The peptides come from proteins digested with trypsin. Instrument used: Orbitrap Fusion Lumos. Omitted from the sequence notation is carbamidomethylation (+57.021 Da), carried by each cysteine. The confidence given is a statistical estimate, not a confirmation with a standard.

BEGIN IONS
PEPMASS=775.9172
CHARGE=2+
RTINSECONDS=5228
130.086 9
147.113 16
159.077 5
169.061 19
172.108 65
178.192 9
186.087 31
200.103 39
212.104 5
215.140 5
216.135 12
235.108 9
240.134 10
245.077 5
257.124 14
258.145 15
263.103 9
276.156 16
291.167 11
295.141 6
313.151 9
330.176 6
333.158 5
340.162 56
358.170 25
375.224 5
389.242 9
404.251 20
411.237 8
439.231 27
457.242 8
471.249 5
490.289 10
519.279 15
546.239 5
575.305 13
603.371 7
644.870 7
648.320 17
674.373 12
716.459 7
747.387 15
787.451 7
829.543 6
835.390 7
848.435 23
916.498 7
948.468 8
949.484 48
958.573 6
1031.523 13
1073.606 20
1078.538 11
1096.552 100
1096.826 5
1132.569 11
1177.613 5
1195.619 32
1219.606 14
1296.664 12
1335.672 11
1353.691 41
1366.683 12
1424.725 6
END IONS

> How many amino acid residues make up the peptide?
Its length is 13 residues.

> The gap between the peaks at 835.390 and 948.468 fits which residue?
The gap equals 113.078 and corresponds to leucine or isoleucine (L/I), which has a residue mass of 113.084.

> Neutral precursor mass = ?
1549.820 Da, calculated as (m/z − 1.00728) × 2.

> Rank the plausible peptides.
FDSKDEILLTLEK 99%

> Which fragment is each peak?
y9 1073.606
y1 147.113
y2 276.156
y2-18 258.145
y4 490.289
y1-17 130.086
y3 389.242
b2 263.103
a2 235.108
b8 948.468
y6 716.459
y11^2+ 644.870
y5 603.371
b7 835.390
y7 829.543
y8 958.573
Apparently also in the isolation window: GQFSTDELVAEVEK, charge 2, m/z 776.38; its peaks: b2 186.087, b3 333.158, y3 375.224, y5 575.305, y6 674.373, y8 916.498, y9 1031.523, y10 1132.569, y11 1219.606, y12 1366.683